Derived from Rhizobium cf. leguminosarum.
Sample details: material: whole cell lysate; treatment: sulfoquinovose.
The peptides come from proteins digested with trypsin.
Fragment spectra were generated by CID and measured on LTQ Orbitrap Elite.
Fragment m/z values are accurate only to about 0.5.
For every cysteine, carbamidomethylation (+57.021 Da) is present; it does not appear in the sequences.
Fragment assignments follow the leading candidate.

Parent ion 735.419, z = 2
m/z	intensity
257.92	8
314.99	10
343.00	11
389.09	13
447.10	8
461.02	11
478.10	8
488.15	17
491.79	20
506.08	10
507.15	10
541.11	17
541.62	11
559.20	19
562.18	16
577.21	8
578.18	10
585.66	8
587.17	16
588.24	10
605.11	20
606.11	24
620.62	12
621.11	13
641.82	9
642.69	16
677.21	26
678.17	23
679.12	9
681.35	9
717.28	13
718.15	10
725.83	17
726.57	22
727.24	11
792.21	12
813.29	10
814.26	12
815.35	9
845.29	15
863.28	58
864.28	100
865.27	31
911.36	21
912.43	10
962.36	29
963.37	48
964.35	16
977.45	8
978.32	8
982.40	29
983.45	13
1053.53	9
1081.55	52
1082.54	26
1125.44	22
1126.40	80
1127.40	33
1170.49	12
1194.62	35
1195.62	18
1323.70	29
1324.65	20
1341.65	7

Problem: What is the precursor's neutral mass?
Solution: With 1.00728 as the proton mass, (m/z − 1.00728) × 2 = 1468.823 Da.

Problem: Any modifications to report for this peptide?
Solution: No modifications to list.

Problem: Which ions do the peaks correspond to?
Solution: 389.09 -> y3, 488.15 -> y4, 559.20 -> y5, 681.35 -> b6, 911.36 -> b8, 982.40 -> b9, 491.79 -> b9^2, 1081.55 -> b10, 1194.62 -> b11, 1323.70 -> b12, 447.10 -> b8-18^2, 1053.53 -> a10, 726.57 -> parent-18^2, 912.43 -> b8 13C, 983.45 -> b9 13C, 1082.54 -> b10 13C, 1195.62 -> b11 13C, 1324.65 -> b12 13C

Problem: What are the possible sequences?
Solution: RIPNSITEAVLEK
Assignment confidence: firm

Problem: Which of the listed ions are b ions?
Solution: b6, b8, b9, b10, b11 and b12.